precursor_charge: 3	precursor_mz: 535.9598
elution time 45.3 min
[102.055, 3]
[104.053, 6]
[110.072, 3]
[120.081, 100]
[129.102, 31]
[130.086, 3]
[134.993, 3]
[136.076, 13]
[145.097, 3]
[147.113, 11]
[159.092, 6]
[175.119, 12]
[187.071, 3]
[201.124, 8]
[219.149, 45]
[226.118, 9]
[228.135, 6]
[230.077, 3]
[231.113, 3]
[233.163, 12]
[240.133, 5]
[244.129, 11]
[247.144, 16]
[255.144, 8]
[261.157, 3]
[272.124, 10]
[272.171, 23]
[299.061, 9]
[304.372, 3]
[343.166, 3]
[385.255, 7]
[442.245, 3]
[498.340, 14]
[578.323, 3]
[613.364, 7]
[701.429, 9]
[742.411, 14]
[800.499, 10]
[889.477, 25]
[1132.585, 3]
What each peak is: 102.055 is E immonium, 120.081 is F immonium, 175.119 is y(1), 219.149 is a(2), 228.135 is internal-IN, 230.077 is internal-ND, 233.163 is internal-FI-CO, 244.129 is internal-DK, 247.144 is b(2), 255.144 is y(2)-NH3, 261.157 is internal-FI, 272.171 is y(2), 385.255 is y(3), 498.340 is y(4), 613.364 is y(5), 742.411 is y(6), 889.477 is y(7)
Sequence: VFINDKFEDLIPR [99%]
Modified residues: none | Elemental formula: C75H116N18O21 | Explained intensity: 66% | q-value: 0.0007 | Measured neutral mass: 1604.858 Da

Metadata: The sample comes from Prorocentrum donghaiense. Sample conditions: material: cells (field phytoplankton); setting: coastal sea, dinoflagellate bloom area; extract: tryptic peptides, high-pH reversed-phase fraction. Digestion of the proteins employed trypsin. Acquired on Q Exactive HF with HCD.